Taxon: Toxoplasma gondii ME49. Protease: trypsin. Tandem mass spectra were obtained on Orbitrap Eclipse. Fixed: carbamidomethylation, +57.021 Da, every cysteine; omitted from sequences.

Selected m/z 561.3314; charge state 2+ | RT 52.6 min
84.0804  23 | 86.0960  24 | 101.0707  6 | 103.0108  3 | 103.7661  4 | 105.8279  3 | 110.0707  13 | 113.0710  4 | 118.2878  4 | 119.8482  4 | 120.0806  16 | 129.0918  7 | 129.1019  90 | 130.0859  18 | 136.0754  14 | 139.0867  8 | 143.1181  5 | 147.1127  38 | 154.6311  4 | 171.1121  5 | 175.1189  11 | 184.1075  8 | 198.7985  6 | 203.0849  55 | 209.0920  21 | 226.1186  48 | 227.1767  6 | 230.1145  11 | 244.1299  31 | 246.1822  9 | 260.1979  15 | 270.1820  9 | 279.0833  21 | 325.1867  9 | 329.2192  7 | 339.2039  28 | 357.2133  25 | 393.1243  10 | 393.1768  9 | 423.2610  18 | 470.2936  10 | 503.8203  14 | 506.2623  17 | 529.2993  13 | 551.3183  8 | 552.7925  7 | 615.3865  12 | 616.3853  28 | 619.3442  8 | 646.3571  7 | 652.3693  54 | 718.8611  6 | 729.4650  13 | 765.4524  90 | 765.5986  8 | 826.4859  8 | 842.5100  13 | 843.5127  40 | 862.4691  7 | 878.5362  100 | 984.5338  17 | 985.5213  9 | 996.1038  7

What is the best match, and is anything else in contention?
1. DKLLTQYLK: confident, 99%

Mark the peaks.
84.0804 → imm K-NH3
86.0960 → imm L/I
101.0707 → imm Q
129.1019 → y1-H2O
130.0859 → y1-NH3
136.0754 → imm Y
147.1127 → y1
226.1186 → b2-H2O
227.1767 → int LL
230.1145 → int TQ
244.1299 → b2
260.1979 → y2
329.2192 → a3
339.2039 → b3-H2O
357.2133 → b3
393.1768 → int TQY
423.2610 → y3
470.2936 → b4
503.8203 → y8++
506.2623 → int LTQY
551.3183 → y4
652.3693 → y5
765.4524 → y6
862.4691 → b7
878.5362 → y7

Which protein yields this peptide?
Ribosomal protein RPL6 (RPL6, S8EXW9), residues 258 to 266.

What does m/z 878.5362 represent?
The ion at m/z 878.5362 is y7, corresponding to the last 7 residues (LLTQYLK), charge 1+.

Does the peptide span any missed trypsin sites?
Uncut after K2; total 1.

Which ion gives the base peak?
Ion y7 is the peak at m/z 878.5362: the last 7 residues (LLTQYLK), charge 1+.